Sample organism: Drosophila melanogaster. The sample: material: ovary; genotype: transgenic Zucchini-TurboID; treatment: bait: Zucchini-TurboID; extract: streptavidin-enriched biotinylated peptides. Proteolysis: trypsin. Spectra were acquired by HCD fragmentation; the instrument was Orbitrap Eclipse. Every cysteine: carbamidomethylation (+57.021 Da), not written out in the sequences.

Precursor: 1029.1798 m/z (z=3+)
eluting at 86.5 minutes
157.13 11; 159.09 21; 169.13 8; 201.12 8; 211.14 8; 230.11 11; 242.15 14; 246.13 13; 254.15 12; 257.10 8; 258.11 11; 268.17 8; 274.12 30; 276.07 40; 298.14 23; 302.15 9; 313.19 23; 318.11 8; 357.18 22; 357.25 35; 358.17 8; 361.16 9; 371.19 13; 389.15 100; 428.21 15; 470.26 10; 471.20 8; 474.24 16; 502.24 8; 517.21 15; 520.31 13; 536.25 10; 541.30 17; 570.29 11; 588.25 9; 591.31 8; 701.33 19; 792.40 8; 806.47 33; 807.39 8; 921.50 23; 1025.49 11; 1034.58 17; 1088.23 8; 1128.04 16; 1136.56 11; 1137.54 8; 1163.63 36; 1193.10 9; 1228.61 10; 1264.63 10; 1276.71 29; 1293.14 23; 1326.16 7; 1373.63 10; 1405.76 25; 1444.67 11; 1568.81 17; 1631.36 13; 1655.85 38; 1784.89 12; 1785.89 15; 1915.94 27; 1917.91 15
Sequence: LCDIGAAIQEVMESYEIELDGKTYPIK, 0.99
Chemical formula: C136H217N31O46S2
Calculated monoisotopic mass: 3084.5035 Da
Precursor error: +4.5 ppm
Intensity explained: 67%
Backbone bonds with an ion: 18 of 26
Precursor neutral mass: 3084.518 Da
Stretches of unproven order: L1-C2, G5-A6, Q9-V11, G21-T23, P25-K27
Ions assigned: 357.25 [y3+], 520.31 [y4+], 806.47 [y7+], 921.50 [y8+], 1034.58 [y9+], 1163.63 [y10+], 1276.71 [y11+], 1405.76 [y12+], 1568.81 [y13+], 1655.85 [y14+], 1784.89 [y15+], 1915.94 [y16+], 1136.56 [y19++], 1193.10 [y20++], 1228.61 [y21++], 274.12 [b2+], 389.15 [b3+], 502.24 [b4+], 701.33 [b7+], 1128.04 [y19-NH3++], 246.13 [a2+], 361.16 [a3+], 474.24 [a4+], 211.14 [int PI], 230.11 [int QE-CO], 242.15 [int IQ], 258.11 [int QE], 276.07 [int CD], 313.19 [int AIQ], 357.18 [int QEV], 371.19 [int IQE], 470.26 [int IQEV], 1785.89 [y15+ M+1]